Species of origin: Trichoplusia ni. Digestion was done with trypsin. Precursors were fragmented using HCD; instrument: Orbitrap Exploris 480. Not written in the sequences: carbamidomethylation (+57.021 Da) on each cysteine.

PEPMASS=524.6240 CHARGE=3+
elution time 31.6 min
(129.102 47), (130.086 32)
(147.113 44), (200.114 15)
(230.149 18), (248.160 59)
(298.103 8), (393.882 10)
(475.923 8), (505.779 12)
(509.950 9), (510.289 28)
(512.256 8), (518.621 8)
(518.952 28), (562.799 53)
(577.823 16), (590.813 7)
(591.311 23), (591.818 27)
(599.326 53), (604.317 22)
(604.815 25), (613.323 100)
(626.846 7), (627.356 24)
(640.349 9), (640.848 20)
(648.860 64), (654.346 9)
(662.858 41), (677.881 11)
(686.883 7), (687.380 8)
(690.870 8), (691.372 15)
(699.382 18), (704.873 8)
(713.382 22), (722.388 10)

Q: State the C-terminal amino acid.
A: Lysine, symbol K.

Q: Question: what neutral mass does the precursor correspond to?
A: By the relation M = (m/z − 1.00728) × 3, M is 1570.850 Da.

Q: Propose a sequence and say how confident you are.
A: (+43.01)-RPNTIRAGTNTVTK [high]

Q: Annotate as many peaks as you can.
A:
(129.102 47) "y1-H2O", (130.086 32) "y1-NH3"
(147.113 44) "y1", (200.114 15) "b1"
(230.149 18) "y2-H2O", (248.160 59) "y2"
(298.103 8) "?", (393.882 10) "?"
(475.923 8) "?", (505.779 12) "b9²⁺"
(509.950 9) "?", (510.289 28) "?"
(512.256 8) "b4", (518.621 8) "parent-H2O³⁺"
(518.952 28) "parent-NH3³⁺", (562.799 53) "b10²⁺"
(577.823 16) "?", (590.813 7) "?"
(591.311 23) "?", (591.818 27) "?"
(599.326 53) "?", (604.317 22) "b11-H2O²⁺"
(604.815 25) "b11-NH3²⁺", (613.323 100) "b11²⁺"
(626.846 7) "?", (627.356 24) "?"
(640.349 9) "?", (640.848 20) "?"
(648.860 64) "?", (654.346 9) "b12-NH3²⁺"
(662.858 41) "b12²⁺", (677.881 11) "y13-H2O²⁺"
(686.883 7) "y13²⁺", (687.380 8) "y13²⁺+i"
(690.870 8) "?", (691.372 15) "?"
(699.382 18) "?", (704.873 8) "b13-NH3²⁺"
(713.382 22) "b13²⁺", (722.388 10) "?"